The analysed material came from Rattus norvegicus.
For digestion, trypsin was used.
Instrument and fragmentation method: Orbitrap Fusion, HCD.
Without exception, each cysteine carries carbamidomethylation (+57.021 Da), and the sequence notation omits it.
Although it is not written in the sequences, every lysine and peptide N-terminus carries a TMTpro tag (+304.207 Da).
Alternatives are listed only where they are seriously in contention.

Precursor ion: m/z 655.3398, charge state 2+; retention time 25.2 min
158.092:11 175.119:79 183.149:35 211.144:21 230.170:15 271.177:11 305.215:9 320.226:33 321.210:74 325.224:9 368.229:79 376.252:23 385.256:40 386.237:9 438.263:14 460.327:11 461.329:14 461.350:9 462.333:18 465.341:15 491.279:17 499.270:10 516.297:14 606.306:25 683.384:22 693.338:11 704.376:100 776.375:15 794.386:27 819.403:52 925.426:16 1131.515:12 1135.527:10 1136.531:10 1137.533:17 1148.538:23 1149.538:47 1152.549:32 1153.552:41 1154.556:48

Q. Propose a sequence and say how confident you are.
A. ADDSTMPIR
Confidence: near certain

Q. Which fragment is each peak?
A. 158.092: y_1-NH3; 175.119: y_1; 183.149: internal PI-CO; 211.144: internal PI; 271.177: y_2-NH3; 305.215: whole tag; 368.229: y_3-NH3; 376.252: b_1; 385.256: y_3; 491.279: b_2; 499.270: y_4-NH3; 516.297: y_4; 606.306: b_3; 693.338: b_4; 704.376: y_6; 776.375: b_5-H2O; 794.386: b_5; 819.403: y_7; 925.426: b_6

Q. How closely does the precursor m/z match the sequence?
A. That is an error of -1.4 ppm, since the calculated m/z is 655.3407.